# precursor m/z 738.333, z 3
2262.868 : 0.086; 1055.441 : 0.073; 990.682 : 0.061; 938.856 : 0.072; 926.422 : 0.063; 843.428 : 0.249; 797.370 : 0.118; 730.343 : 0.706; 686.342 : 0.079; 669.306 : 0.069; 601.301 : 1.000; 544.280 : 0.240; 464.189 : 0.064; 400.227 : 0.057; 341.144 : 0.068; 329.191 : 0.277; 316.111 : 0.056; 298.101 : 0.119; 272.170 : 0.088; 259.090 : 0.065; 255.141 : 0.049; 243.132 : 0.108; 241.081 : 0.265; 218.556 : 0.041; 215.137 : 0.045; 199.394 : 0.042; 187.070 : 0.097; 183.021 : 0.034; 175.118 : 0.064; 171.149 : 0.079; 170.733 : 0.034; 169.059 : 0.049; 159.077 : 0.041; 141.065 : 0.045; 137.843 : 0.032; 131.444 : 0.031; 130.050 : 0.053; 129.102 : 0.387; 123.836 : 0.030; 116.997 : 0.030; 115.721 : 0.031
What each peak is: 175.118 y1 +R | 272.170 y2 +P | 329.191 y3 +G | 400.227 y4 +A | 544.280 y6 +GS | 601.301 y7 +G | 730.343 y8 +E | 843.428 y9 +L | 797.370 b8 | 926.422 b9 +E | 255.141 y2-NH3 | 141.065 int(SA-H2O) | 159.077 int(SA) | 187.070 int(AD) | 215.137 int(EL-CO) | 241.081 int(EE-H2O) | 243.132 int(EL) | 259.090 int(EE) | 298.101 int(ADE-H2O) | 316.111 int(ADE) | 341.144 int(PGAD)
Candidate sequences:
#1 KPGADEAQEEEGELEGGSAGPR: 0.90
Chemical formula: C89H141N27O39
Bonds covered: 10 of 21
Protein: EF-hand calcium-binding domain-containing protein 4A (CRACR2B, Q8N4Y2)
Protein positions: 6-27
Protein's organism: Homo sapiens
Precursor neutral mass: 2211.977 Da

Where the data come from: Sample organism: Homo sapiens. MS2 fragmentation method: HCD.